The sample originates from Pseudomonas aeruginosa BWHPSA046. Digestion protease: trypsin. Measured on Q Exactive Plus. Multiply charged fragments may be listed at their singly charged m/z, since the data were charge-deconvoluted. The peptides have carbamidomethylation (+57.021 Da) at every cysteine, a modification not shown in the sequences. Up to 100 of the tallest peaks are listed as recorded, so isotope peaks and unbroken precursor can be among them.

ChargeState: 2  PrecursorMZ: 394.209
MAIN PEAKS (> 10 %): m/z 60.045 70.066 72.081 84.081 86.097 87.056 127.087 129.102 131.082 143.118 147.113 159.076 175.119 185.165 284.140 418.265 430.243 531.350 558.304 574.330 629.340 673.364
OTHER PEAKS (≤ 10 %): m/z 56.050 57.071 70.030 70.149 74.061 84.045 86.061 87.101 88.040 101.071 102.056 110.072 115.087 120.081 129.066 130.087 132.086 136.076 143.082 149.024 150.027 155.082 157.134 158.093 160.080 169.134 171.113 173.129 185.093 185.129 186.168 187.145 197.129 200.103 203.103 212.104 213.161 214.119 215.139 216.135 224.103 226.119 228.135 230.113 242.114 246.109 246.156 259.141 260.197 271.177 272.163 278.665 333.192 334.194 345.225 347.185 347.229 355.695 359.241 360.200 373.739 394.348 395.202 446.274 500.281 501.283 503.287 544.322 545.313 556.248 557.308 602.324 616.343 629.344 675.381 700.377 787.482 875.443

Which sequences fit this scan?
SAAGAPWK (confidence 0.99)

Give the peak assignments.
147.113  y1
333.192  y2
430.243  y3
501.283  y4
558.304  y5
629.340  y6
700.377  y7
159.076  b2
230.113  b3
129.102  y1-H2O
130.087  y1-NH3
212.104  b3-H2O
60.045  a1
131.082  a2
200.103  internal-AAG
226.119  internal-GAP
70.066  immonium P
84.081  immonium K-NH3
132.086  a2 isotope
160.080  b2 isotope

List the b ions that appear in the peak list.
b2 and b3.

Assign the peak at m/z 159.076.
Peak at m/z 159.076, assigned b2: the first 2 residues (SA), charge 1+.

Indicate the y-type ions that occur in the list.
y1, y2, y3, y4, y5, y6 and y7.